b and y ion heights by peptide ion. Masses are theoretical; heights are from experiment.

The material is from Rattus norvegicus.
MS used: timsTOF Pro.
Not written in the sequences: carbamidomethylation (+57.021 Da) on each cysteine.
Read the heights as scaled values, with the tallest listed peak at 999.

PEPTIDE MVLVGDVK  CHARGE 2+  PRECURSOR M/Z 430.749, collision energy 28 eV
"246.181","350" <y2>
"344.200","72" <b3>
"418.230","111" <y4>
"443.269","181" <b4>
"517.298","295" <y5>
"615.317","114" <b6>
"630.382","999" <y6>
"729.451","305" <y7>

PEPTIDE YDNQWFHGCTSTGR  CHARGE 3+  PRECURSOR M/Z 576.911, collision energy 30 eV
"279.098","100" <b2>
"393.140","113" <b3>
"420.220","323" <y4>
"438.193","345" <y8++>
"496.206","419" <b7++>
"511.727","419" <y9++>
"521.199","497" <b4>
"604.767","777" <y10++>
"668.796","353" <y11++>
"681.298","340" <y6>
"725.818","650" <y12++>
"738.320","196" <y7>
"783.331","999" <y13++>
"875.379","209" <y8>
"1022.447","192" <y9>
"1208.527","157" <y10>

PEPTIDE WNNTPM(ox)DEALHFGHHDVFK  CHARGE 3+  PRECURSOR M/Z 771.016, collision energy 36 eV
"393.250","666" <y3>
"508.277","361" <y4>
"618.817","509" <y10++>
"654.336","999" <y11++>
"718.857","759" <y12++>
"765.328","453" <b13++>
"782.394","592" <y6>
"839.416","389" <y7>
"898.415","638" <y15++>
"986.484","666" <y8>
"1123.543","462" <y9>
"1236.627","268" <y10>

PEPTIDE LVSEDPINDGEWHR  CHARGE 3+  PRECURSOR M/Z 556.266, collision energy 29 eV
"457.199","305" <y7++>
"498.257","268" <y3>
"544.261","339" <b5>
"562.268","328" <y9++>
"619.781","999" <y10++>
"627.300","264" <y4>
"641.314","143" <b6>
"684.302","260" <y11++>
"684.321","381" <y5>
"727.818","460" <y12++>
"777.353","298" <y13++>
"799.348","189" <y6>
"913.391","113" <y7>
"1026.475","147" <y8>
"1123.528","79" <y9>
"1238.555","98" <y10>

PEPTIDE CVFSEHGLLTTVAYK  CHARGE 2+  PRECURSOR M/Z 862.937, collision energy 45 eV
"260.106","677" <b2>
"310.176","644" <y2>
"381.213","967" <y3>
"407.175","419" <b3>
"494.207","419" <b4>
"581.329","430" <y5>
"623.249","999" <b5>
"682.377","655" <y6>
"760.308","623" <b6>
"795.461","548" <y7>
"930.414","924" <b8>
"965.567","483" <y9>
"1043.498","204" <b9>
"1102.625","601" <y10>
"1231.668","719" <y11>
"1245.593","301" <b11>
"1344.662","526" <b12>
"1578.762","591" <b14>

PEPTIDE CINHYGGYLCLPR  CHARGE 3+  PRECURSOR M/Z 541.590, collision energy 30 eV
"545.286","596" <y4>
"658.370","541" <y5>
"688.287","312" <b5>
"745.309","999" <b6>
"802.330","394" <b7>
"821.434","110" <y6>
"935.477","238" <y8>
"965.393","339" <b8>

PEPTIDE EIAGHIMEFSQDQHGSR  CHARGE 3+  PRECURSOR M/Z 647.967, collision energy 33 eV
"314.171","540" <b3>
"319.172","532" <y3>
"441.213","830" <b8++>
"456.231","403" <y4>
"457.707","443" <y8++>
"508.251","725" <b5>
"531.242","709" <y9++>
"584.290","427" <y5>
"595.763","628" <y10++>
"621.336","290" <b6>
"661.283","644" <y11++>
"699.317","516" <y6>
"717.825","370" <y12++>
"786.355","999" <y13++>
"814.865","653" <y14++>
"827.375","387" <y7>
"850.384","89" <y15++>
"881.419","242" <b8>
"914.407","435" <y8>
"1028.487","395" <b9>
"1061.476","548" <y9>
"1115.519","346" <b10>
"1321.559","258" <y11>
"1434.643","72" <y12>